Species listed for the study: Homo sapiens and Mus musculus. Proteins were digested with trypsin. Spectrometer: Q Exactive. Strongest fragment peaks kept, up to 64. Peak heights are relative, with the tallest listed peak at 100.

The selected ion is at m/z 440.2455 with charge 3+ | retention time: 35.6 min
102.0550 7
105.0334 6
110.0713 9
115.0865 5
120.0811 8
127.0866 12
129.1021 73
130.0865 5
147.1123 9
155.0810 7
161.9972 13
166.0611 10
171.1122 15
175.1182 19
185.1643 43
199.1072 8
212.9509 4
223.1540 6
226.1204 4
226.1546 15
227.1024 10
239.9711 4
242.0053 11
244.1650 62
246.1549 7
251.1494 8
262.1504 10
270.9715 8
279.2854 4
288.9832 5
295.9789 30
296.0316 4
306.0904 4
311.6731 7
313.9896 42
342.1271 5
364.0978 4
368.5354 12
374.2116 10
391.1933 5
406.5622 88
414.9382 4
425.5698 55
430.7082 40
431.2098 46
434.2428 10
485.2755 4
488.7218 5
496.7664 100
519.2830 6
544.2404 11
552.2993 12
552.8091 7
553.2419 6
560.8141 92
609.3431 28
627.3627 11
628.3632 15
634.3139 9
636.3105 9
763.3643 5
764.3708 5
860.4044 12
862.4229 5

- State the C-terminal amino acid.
  It is arginine (R).

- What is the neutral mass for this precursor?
  It comes to 1317.715 Da, via (m/z − 1.00728) × 3.

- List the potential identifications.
  TPKIQEQYRR
Reliability: 0.98

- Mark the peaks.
  175.1182 (y1 +R) | 311.6731 (y4^2 +QYR) | 496.7664 (y7^2 +IQE) | 560.8141 (y8^2 +K) | 374.2116 (y8^3) | 609.3431 (y9^2 +P) | 406.5622 (y9^3) | 199.1072 (b2 +TP) | 862.4229 (y6-NH3) | 552.2993 (y8-NH3^2) | 171.1122 (a2) | 434.2428 (parent-H2O^3) | 102.0550 (immonium E)